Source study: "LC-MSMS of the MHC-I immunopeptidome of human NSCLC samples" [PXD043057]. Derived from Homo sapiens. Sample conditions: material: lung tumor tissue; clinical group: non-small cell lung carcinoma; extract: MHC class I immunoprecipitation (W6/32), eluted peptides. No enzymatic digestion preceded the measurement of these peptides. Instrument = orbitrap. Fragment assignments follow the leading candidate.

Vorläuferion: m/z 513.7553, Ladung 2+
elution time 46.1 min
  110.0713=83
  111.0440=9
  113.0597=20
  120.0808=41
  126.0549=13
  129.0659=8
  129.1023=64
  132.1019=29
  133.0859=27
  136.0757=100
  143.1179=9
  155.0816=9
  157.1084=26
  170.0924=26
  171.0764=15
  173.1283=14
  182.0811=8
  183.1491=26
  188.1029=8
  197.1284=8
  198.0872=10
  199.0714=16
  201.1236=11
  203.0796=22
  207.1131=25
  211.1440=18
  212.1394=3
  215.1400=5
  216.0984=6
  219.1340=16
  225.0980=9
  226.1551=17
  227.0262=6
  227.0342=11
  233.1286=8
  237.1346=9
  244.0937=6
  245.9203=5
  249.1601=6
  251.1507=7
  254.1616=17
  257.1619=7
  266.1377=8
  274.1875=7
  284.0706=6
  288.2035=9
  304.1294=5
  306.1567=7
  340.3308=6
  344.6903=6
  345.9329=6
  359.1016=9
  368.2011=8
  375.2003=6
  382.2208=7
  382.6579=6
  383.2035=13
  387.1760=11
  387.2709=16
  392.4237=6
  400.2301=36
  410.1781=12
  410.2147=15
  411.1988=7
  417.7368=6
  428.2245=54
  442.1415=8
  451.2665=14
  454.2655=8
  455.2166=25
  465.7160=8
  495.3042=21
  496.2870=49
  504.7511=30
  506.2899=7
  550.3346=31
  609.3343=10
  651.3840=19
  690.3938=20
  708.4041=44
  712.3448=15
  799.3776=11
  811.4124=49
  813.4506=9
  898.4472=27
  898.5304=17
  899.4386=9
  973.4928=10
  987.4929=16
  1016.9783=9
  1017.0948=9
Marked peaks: 274.19 y2 +RV, 387.27 y3 +L, 550.33 y4 +Y, 651.38 y5 +T, 708.40 y6 +G, 811.41 y7 +C, 898.45 y8 +S, 216.10 b2 +QS, 455.22 b8++, 257.16 y2-NH3, 690.39 y6-H2O, 198.09 b2-H2O, 199.07 b2-NH3, 359.10 b4-NH3, 188.10 a2, 504.75 precursor-H2O++, 136.08 imm Y
Putative peptide: QSCGTYLRV
Probability: 99%
Other candidates: n/a
Calculated monoisotopic mass: 1025.4964 Da; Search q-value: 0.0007; From protein: B-cell antigen receptor complex-associated protein alpha chain (CD79A, P11912); Residues: 117-125; Species: Homo sapiens; Observed mass: 1025.496 Da